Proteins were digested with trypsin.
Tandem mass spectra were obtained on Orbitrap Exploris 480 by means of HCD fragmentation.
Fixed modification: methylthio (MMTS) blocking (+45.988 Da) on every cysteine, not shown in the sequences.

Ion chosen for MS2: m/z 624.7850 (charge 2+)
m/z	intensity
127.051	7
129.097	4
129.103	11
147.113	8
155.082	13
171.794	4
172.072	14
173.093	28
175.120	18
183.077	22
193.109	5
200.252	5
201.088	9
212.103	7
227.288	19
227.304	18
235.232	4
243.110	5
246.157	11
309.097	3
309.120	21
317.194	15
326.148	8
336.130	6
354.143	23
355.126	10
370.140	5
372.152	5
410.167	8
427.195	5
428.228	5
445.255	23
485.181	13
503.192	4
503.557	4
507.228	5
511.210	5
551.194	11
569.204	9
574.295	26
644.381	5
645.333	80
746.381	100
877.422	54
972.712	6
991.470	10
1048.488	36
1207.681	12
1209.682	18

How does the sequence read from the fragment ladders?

Precursor m/z 624.7850, charge 2+, neutral mass 1247.555 Da.

y series, reading in from the C-terminus, initial value water plus a proton (19.018):
y1 175.120: +156.102 = R
y2 246.157: +71.037 = A
y3 317.194: +71.037 = A
y4 445.255: +128.061 = Q
y5 574.295: +129.040 = E
y6 645.333: +71.038 = A
y7 746.381: +101.048 = T
y8 877.422: +131.041 = M
y9 991.470: +114.048 = N
y10 1048.488: +57.018 = G
Difference between MH+ and the last y ion: 200.07 = tentatively A + E, order unknown

b series, read from the N-terminus, starting from a proton (1.007):
b2 201.088: +200.081 = tentatively A + E, order unknown
b4 372.152: +171.064 = tentatively G + N, order unknown
b5 503.192: +131.040 = M

These steps get as far as [200.081]GNMTAEQAAR, leaving the gaps open.

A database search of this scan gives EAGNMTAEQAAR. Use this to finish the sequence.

- EA: calculated 200.080, observed 200.081
Calculated mass 1247.556 Da; observed 1247.555 Da.

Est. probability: 99%
Peak assignments: 746.381 = y_7; 645.333 = y_6; 877.422 = y_8; 1048.488 = y_10; 173.093 = a_2; 574.295 = y_5; 354.143 = b_4-H2O; 445.255 = y_4; 183.077 = b_2-H2O; 175.120 = y_1; 317.194 = y_3; 172.072 = int. GN; 485.181 = b_5-H2O; 246.157 = y_2; 355.126 = b_4-NH3; 991.470 = y_9; 201.088 = b_2; 243.110 = int. AGN; 428.228 = y_4-NH3; 372.152 = b_4; 503.192 = b_5